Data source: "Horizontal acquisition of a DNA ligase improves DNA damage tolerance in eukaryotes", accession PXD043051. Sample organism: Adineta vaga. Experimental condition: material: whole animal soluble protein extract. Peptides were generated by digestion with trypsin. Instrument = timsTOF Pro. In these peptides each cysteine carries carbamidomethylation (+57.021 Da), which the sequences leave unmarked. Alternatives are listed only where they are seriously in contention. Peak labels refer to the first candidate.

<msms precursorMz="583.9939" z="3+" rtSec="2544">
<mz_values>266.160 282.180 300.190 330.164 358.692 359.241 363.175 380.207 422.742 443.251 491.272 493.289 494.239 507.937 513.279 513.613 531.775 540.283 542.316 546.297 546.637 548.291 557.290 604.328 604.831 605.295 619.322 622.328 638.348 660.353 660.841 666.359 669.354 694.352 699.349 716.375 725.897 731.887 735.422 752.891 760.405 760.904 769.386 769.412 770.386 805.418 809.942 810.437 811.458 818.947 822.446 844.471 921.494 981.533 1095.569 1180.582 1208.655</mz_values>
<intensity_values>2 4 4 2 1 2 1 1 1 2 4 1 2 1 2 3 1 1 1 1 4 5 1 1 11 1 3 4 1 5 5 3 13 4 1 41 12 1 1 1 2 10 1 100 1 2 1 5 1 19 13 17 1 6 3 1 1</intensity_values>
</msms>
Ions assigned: {"359.241": "y3", "619.322": "y5", "716.375": "y6", "358.692": "y6^2", "844.471": "y7", "422.742": "y7^2", "981.533": "y8", "491.272": "y8^2", "1095.569": "y9", "548.291": "y9^2", "1208.655": "y10", "604.831": "y10^2", "669.354": "y11^2", "725.897": "y12^2", "769.412": "y13^2", "513.279": "y13^3", "818.947": "y14^2", "546.297": "y14^3", "300.190": "b3", "542.316": "b5", "699.349": "y6-17", "660.353": "y11-18^2", "660.841": "y11-17^2", "760.405": "y13-18^2", "760.904": "y13-17^2", "809.942": "y14-18^2", "810.437": "y14-17^2", "282.180": "b3-18", "266.160": "internal HK", "330.164": "internal SIE", "380.207": "internal NHK", "443.251": "internal SIEL", "493.289": "internal LNHK", "494.239": "internal ELNH", "513.613": "y13^3+i"}
Call: IVSIELNHKPMEIAR (0.99)
Mods: none; Error: -0.5 ppm; Intensity explained: 86%; Cleavages seen: 11 of 14; Source protein: Eukaryotic translation initiation factor 5B (EDS130_LOCUS10586, A0A814AQ24); Position in protein: 1022-1036; Precursor neutral mass: 1748.960 Da; Stretches of unproven order: M11-E12, I13-R15